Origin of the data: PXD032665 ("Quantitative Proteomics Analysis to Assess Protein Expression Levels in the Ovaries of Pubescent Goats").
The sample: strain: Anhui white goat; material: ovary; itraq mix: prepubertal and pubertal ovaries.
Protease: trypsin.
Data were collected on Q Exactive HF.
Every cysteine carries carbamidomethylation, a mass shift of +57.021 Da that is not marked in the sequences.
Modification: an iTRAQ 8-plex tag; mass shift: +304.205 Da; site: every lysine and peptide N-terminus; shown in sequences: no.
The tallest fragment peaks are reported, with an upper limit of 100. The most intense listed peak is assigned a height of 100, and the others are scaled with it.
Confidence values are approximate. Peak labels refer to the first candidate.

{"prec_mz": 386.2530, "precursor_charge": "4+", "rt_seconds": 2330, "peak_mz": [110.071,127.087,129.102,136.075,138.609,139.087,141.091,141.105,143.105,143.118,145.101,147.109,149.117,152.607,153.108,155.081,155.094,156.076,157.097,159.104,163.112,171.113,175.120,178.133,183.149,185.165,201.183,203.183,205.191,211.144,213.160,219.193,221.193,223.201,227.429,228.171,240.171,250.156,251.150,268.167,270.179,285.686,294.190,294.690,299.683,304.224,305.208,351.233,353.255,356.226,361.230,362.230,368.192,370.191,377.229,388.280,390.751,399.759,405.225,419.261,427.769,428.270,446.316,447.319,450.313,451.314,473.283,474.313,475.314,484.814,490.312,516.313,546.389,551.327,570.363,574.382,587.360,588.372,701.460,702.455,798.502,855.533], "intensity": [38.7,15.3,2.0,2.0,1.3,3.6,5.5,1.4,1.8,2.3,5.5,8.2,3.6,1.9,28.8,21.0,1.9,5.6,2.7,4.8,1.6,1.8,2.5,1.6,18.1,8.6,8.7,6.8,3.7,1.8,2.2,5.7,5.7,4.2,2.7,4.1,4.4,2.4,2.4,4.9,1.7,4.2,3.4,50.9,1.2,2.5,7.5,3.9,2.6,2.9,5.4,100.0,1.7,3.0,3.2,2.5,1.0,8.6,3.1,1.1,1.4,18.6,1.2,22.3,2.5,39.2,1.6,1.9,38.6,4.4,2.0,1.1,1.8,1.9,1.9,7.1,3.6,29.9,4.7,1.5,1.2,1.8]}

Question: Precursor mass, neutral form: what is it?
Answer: By the relation M = (m/z − 1.00728) × 4, M is 1540.983 Da.

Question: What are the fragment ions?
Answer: Imm-H at 110.071, int. GP-CO at 127.087, int. LG-CO at 143.118, int. GP at 155.081, int. LG at 171.113, int. PI-CO at 183.149, int. IV-CO at 185.165, int. PI at 211.144, int. IV at 213.160, int. IH at 251.150, int. VLG at 270.179, y2++ at 294.690, whole tag at 305.208, y3++ at 351.233, b1+ at 362.230, y4++ at 399.759, int. GPIH at 405.225, y5++ at 428.270, a2+ at 447.319, y1+ at 451.314, b2+ at 475.314, y6++ at 484.814, a3+ at 546.389, y2-H2O+ at 570.363, b3+ at 574.382, y2+ at 588.372, y3+ at 701.460, y4+ at 798.502, y5+ at 855.533

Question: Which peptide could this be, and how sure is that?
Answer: GIVLGPIHK - very high

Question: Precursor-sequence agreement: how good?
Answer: The m/z should be 386.2551 in theory, so the error is -5.5 ppm.

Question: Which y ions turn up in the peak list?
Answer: y1, y2, y3, y4, y5 and y6.

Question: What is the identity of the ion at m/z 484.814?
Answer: m/z: 484.814 | Ion: y6++ | Description: the last 6 residues (LGPIHK), charge 2+